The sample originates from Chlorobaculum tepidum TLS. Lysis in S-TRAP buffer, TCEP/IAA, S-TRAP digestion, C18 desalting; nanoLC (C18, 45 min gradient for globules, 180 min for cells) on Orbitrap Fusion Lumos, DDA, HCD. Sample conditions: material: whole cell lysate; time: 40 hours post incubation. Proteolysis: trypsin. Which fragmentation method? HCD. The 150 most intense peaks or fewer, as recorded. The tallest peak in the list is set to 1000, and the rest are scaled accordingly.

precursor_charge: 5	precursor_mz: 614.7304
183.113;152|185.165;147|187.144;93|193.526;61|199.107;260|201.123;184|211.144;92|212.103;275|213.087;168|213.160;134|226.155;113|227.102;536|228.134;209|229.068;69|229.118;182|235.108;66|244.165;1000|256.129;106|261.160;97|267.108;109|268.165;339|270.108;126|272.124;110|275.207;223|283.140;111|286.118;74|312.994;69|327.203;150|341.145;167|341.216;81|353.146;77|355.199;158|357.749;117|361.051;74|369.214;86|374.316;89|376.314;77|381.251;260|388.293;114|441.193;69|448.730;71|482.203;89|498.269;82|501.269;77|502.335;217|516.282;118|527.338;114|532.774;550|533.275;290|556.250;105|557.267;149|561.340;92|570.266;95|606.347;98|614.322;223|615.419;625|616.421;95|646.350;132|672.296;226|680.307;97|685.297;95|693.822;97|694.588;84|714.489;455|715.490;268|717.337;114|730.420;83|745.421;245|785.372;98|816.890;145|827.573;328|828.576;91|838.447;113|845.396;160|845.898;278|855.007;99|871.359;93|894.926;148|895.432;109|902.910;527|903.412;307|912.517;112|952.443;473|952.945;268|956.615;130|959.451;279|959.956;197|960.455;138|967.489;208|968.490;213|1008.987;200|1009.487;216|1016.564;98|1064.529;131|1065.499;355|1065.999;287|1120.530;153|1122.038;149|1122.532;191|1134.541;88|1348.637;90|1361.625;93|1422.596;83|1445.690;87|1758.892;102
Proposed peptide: IDGVFHEFSTIDGVREDVPEIVLNLKK
Probability correct: 0.90
Mods: none
Molecular formula: C139H221N35O43
Monoisotopic mass: 3068.6183 Da
Bond coverage: 11 of 26
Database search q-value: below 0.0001
Source protein: DNA-directed RNA polymerase subunit alpha (rpoA, Q8KAJ8)
Precursor neutral mass: 3068.616 Da
Order not fixed by the main ion series: I1-D2, G3-I11, G13-D17, V22-L23
Explained peaks: 275.21 y2; 388.29 y3; 502.34 y4; 714.49 y6; 357.75 y6^2+; 827.57 y7; 956.62 y8; 527.34 y9^2+; 855.01 y15^2+; 912.52 y16^2+; 229.12 b2; 959.45 b17^2+; 1008.99 b18^2+; 1122.04 b20^2+; 201.12 a2; 715.49 y6 M+1; 828.58 y7 M+1; 959.96 b17^2+ M+1; 960.46 b17^2+ M+2; 1009.49 b18^2+ M+1; 1122.53 b20^2+ M+1